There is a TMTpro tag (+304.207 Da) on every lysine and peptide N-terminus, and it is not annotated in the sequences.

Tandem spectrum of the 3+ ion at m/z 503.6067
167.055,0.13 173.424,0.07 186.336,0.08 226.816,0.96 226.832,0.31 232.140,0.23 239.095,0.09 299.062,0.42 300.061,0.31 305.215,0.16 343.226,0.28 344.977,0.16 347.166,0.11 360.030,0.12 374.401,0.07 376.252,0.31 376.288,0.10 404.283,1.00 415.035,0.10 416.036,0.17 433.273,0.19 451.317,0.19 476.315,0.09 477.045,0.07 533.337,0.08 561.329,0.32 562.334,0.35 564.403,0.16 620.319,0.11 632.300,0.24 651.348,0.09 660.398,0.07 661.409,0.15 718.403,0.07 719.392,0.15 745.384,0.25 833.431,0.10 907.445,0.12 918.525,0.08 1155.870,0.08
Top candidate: AM(+15.99)QLIAEAEGR, 90%
Modifications: oxidation on M2
Molecular formula: C57[13C]7H110N16[15N]2O21S
Calculated monoisotopic mass: 1507.7989 Da
Explained intensity: 16%
Backbone bonds with an ion: 5 of 10
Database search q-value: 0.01
Neutral mass: 1507.798 Da
Residues the ladder does not order: M2-Q3, A6-E9, G10-R11
Assignments: 232.140 [y2], 305.215 [intact tag], 376.252 [b1], 632.300 [y6], 651.348 [b3], 745.384 [y7]

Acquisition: The digestion used trypsin. The data come from Orbitrap Fusion Lumos.